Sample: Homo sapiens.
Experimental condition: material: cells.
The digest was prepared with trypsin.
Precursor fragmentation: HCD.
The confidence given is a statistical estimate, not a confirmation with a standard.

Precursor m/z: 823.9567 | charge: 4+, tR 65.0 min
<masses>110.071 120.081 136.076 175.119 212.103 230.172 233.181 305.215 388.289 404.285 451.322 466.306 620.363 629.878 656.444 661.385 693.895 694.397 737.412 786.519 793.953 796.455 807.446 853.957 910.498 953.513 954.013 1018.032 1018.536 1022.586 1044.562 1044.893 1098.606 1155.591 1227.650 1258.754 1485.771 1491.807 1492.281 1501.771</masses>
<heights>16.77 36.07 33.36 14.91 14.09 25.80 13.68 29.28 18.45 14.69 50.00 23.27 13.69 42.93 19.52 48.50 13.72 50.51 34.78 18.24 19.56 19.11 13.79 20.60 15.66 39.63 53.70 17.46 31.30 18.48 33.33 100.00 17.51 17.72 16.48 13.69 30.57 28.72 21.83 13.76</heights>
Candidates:
- (tmtpro)-VLRPPGGGSNFSLGFDEPTEQPVRK(tmtpro) (high)
Theoretical neutral mass: 3291.7861 Da
Mass error: +3.5 ppm
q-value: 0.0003
From protein: Jupiter microtubule associated homolog 1 (JPT1, Q9UK76)
Protein positions: 20-44
Species: Homo sapiens
Residues whose order the peaks leave open: L2-N10, G14-D16, P18-E20, Q21-R24
Fragment ions:
Imm-F: 120.081
int(PGG): 212.103
whole tag: 305.215
b1: 404.285
y1: 451.322
y5++: 466.306
b10++: 620.363
y8++: 629.878
b3-NH3: 656.444
b11++: 693.895
y9++: 694.397
b12++: 737.412
y4-NH3: 786.519
b13++: 793.953
y12++: 853.957
y13++: 910.498
b16++: 953.513
y14++: 954.013
b17++: 1018.032
y15-H2O++: 1018.536
y8: 1258.754